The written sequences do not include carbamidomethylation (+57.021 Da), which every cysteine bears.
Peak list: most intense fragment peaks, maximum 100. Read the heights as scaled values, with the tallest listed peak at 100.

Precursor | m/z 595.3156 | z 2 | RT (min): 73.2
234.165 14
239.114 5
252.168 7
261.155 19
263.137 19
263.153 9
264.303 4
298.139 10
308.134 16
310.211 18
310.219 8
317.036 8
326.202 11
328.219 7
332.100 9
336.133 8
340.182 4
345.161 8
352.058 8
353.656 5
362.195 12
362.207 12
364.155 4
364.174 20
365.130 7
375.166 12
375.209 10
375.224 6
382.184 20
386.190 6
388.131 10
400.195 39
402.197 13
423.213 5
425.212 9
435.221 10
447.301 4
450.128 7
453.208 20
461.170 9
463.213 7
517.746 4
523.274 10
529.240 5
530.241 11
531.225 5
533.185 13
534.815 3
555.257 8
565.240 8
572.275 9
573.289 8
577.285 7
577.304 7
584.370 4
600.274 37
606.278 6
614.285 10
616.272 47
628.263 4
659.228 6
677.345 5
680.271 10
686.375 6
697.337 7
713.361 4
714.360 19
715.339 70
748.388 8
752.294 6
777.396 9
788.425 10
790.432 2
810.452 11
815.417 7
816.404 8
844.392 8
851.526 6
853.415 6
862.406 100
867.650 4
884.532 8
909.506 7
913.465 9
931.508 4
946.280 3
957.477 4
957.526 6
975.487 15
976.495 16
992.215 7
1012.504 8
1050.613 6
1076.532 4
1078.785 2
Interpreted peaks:
m/z 263.137: y2
m/z 310.211: b3-H2O
m/z 328.219: b3
m/z 362.207: internal TIF
m/z 382.184: y3-H2O
m/z 400.195: y3
m/z 453.208: internal VSEH
m/z 463.213: internal FVSE
m/z 529.240: y4
m/z 616.272: y5
m/z 697.337: y6-H2O
m/z 715.339: y6
m/z 790.432: b7
m/z 844.392: y7-H2O
m/z 862.406: y7
m/z 957.477: y8-H2O
m/z 975.487: y8
m/z 976.495: y8 isotope
m/z 1076.532: y9
ID: LTIFVSEHPF, very strong, 99%
Calculated monoisotopic mass: 1188.6179 Da
Precursor error: -1.1 ppm
Share of listed intensity explained: 40%
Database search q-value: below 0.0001
Residues whose order the peaks leave open: P9-F10

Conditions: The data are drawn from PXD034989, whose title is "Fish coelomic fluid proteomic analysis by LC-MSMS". For digestion, trypsin was used. Spectra were acquired on timsTOF Pro.